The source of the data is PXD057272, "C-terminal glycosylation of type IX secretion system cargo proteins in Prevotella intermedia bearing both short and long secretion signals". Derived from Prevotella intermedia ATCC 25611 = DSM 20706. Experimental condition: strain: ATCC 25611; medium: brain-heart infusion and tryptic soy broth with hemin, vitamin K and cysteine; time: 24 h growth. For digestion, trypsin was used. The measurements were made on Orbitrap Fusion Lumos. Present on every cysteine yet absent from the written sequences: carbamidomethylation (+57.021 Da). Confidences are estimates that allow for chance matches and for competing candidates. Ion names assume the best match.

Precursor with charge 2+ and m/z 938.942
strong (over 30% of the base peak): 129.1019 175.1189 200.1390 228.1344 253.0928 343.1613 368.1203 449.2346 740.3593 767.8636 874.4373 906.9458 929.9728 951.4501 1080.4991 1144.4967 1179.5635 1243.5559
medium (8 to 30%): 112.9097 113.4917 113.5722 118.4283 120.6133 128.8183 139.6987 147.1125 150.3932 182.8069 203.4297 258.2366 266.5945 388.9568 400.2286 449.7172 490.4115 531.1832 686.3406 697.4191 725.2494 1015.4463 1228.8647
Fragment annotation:
147.1125 y1 +K
449.2346 y4 +SNT
740.3593 y7 +GSF
1015.4463 y9 +M(+15.99)Q
1144.4967 y10 +E
1243.5559 y11 +V
686.3406 y12++ +K
767.8636 y13++ +Y
228.1344 b2 +NI
343.1613 b3 +D
129.1019 y1-H2O
951.4501 y9-CH4SO
1080.4991 y10-CH4SO
1179.5635 y11-CH4SO
200.1390 a2
906.9458 prec-CH4SO++
Candidate: NIDYKVEM(+15.99)QGSFSNTK
Certainty: 0.99
Modified residues: oxidation on M8; Chemical formula: C80H125N21O29S; Cleavages seen: 9 of 15; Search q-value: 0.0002; Residues the ladder does not order: N1-I2, M8-Q9, G10-F12, S13-T15